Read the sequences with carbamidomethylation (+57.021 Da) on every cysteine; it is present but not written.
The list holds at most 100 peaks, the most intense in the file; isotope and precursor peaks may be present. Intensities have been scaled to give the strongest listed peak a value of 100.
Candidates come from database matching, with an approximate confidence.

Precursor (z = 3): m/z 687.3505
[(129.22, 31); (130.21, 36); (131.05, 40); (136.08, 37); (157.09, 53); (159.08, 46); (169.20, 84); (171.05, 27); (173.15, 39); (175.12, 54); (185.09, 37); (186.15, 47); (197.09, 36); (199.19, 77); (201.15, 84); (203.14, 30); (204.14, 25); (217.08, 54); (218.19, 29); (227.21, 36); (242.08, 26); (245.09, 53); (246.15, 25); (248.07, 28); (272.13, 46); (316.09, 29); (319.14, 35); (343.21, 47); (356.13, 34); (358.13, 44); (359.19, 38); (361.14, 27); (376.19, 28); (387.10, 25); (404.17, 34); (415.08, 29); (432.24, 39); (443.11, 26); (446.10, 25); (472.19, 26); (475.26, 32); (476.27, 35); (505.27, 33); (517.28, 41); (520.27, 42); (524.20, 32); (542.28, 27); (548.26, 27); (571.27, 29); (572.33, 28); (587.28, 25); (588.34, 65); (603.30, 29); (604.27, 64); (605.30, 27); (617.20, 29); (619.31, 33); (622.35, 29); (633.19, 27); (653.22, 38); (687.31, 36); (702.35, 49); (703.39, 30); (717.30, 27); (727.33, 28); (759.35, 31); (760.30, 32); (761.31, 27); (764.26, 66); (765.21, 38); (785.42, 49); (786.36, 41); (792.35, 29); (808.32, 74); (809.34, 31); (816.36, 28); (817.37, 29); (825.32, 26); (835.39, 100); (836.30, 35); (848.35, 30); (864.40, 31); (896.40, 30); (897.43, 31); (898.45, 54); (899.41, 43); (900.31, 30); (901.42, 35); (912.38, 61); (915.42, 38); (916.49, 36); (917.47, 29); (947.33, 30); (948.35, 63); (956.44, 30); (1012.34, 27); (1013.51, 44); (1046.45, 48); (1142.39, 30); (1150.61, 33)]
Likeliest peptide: LLEWLDKDVLACGDIDGK [secure]
Modifications: only the fixed ones
Chemical formula: C91H146N22O30S
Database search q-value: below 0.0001
Protein's organism: Trichodesmium erythraeum
Order not fixed by the main ion series: L5-K7, G13-D14, G17-K18
Fragment assignments:
| m/z | ion |
|---|---|
| 159.08 | W immonium |
| 199.19 | a2+ |
| 204.14 | y2+ |
| 227.21 | b2+ |
| 319.14 | y3+ |
| 356.13 | b3+ |
| 432.24 | y4+ |
| 524.20 | y10++ |
| 542.28 | b4+ |
| 548.26 | b9-NH3++ or b9-H2O++ |
| 587.28 | y6-NH3+ |
| 604.27 | y6+ |
| 605.30 | y6+ iso1 |
| 760.30 | y14++ |
| 764.26 | y7+ |
| 765.21 | y7+ iso1 |
| 817.37 | y8-H2O+ |
| 835.39 | y8+ |
| 836.30 | y8+ iso1 |
| 898.45 | b7+ |
| 948.35 | y9+ |
| 1013.51 | b8+ |

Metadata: Derived from Trichodesmium erythraeum IMS101. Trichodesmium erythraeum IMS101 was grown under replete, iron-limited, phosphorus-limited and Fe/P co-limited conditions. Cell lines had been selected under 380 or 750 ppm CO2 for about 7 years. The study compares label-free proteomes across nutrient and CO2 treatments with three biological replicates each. Experimental condition: strain: IMS101. The digesting enzyme was trypsin. The spectra were recorded on Orbitrap Fusion. Fragments were measured at unit resolution, so match them within 0.5 m/z.